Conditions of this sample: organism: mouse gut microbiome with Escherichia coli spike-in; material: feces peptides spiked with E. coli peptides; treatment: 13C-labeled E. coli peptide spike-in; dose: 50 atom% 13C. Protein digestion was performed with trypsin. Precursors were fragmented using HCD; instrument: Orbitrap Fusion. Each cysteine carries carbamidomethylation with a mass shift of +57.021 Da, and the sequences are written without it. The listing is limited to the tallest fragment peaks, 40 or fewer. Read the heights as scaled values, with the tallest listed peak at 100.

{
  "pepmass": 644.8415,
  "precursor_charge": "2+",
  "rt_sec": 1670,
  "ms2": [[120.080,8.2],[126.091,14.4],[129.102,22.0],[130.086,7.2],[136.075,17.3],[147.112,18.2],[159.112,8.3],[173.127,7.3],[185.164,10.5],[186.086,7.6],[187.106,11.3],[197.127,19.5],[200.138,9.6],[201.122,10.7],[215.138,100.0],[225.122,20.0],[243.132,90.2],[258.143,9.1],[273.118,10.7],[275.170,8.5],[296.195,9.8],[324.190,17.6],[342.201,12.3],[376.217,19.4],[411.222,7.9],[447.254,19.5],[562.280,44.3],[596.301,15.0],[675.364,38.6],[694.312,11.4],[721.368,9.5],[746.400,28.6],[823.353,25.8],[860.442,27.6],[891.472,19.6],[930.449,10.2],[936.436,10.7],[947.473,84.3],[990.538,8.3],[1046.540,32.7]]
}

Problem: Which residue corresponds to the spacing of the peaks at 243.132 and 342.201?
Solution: The interval measures 99.069 and matches valine (V), residue mass 99.068.

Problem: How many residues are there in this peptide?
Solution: Its length is 12 residues.

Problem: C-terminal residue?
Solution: Lysine, K.

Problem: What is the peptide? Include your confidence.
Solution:
#1 ELVSNAIDATQK (0.99)

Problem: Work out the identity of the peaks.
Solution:
215.14	a2
243.13	b2
947.47	y9
562.28	y5
675.36	y6
1046.54	y10
746.40	y7
860.44	y8
129.10	y1-H2O
225.12	b2-H2O
447.25	y4
376.22	y3
147.11	y1
324.19	b3-H2O
596.30	b6-H2O
342.20	b3
187.11	VS internal
273.12	SNA internal
930.45	y9-NH3
258.14	y2-NH3
275.17	y2
159.11	VS-CO internal
411.22	b4-H2O
186.09	NA internal
130.09	y1-NH3